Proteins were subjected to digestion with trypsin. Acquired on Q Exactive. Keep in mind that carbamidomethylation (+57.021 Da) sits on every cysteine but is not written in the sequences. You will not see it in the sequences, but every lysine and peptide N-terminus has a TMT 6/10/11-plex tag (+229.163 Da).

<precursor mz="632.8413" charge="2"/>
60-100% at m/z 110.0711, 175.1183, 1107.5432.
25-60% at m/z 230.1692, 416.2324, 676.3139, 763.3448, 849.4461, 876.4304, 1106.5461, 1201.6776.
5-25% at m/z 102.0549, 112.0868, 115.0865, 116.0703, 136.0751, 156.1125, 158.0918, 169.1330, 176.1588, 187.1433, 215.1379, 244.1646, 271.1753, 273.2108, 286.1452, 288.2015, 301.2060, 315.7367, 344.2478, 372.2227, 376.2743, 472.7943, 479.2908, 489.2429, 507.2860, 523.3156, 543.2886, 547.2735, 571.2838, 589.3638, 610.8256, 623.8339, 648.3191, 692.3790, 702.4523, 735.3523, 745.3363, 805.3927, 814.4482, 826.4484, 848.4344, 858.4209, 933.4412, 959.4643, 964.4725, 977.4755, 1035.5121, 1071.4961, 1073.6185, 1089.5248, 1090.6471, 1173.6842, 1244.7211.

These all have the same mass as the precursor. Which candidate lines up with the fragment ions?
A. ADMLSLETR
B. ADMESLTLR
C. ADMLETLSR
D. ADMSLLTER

Candidate B. The b and y ions that match come to 6 for A, 12 for B, 6 for C and 6 for D.

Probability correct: 0.99
Peak identities:
- 175.1183: y1
- 230.1692: intact tag
- 416.2324: b2
- 849.4461: y7
- 763.3448: b5
- 676.3139: b4
- 876.4304: b6
- 589.3638: y5
- 158.0918: y1-NH3
- 977.4755: b7
- 623.8339: precursor-H2O++
- 959.4643: b7-H2O
- 271.1753: y2-NH3
- 964.4725: y8
- 745.3363: b5-H2O
- 301.2060: b1
- 187.1433: int. LT-CO
- 215.1379: int. LT
- 547.2735: b3
- 273.2108: a1
- 112.0868: imm(R-NH3)
- 102.0549: imm(E)
- 372.2227: y3-NH3
- 288.2015: y2
- 848.4344: a6
- 858.4209: b6-H2O
- 735.3523: a5
- 648.3191: a4